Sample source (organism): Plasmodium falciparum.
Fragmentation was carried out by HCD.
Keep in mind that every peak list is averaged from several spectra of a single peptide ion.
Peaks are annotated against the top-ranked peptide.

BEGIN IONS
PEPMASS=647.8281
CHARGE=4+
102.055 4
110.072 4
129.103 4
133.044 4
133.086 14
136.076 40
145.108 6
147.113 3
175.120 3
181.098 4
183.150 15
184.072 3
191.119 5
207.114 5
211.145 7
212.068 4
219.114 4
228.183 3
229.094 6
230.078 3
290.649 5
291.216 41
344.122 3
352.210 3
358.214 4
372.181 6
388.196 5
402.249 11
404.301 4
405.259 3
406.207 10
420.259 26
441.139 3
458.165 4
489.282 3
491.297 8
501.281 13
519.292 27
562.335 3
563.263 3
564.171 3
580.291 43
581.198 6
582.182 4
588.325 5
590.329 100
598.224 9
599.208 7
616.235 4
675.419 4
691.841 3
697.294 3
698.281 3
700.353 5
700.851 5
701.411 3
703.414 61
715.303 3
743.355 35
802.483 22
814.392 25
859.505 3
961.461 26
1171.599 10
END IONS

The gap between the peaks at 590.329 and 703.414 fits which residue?
The spacing of 113.085 matches leucine or isoleucine (L/I), whose residue mass is 113.084.

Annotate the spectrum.
- y1, 291.216
- y2, 420.259
- y3, 580.291
- y3²⁺, 290.649
- y4, 743.355
- y4²⁺, 372.181
- y5, 814.392
- y6, 961.461
- y8, 1171.599
- b3, 406.207
- b4, 519.292
- b5, 590.329
- b6, 703.414
- b7, 802.483
- b8, 859.505
- y2-H2O, 402.249
- y3-NH3, 563.263
- b3-H2O, 388.196
- b4-H2O, 501.281
- a4, 491.297
- a5, 562.335
- a6, 675.419
- internal-PI-CO, 183.150
- internal-FA-CO, 191.119
- internal-PI, 211.145
- internal-FA, 219.114
- internal-NN, 229.094
- internal-ND, 230.078
- internal-NND, 344.122
- internal-PIF, 358.214
- internal-NNND, 458.165
- Imm-E, 102.055
- Imm-C(cam), 133.044
- Imm-Y, 136.076
- whole tag, 145.108

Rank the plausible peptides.
(itraq4)-SSSLALVGTNNNDPIFAYC(cam)EK(itraq4)
Est. probability: 0.99

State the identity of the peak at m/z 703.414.
At m/z 703.414: b6, corresponding to the first 6 residues (SSSLAL), charge 1+.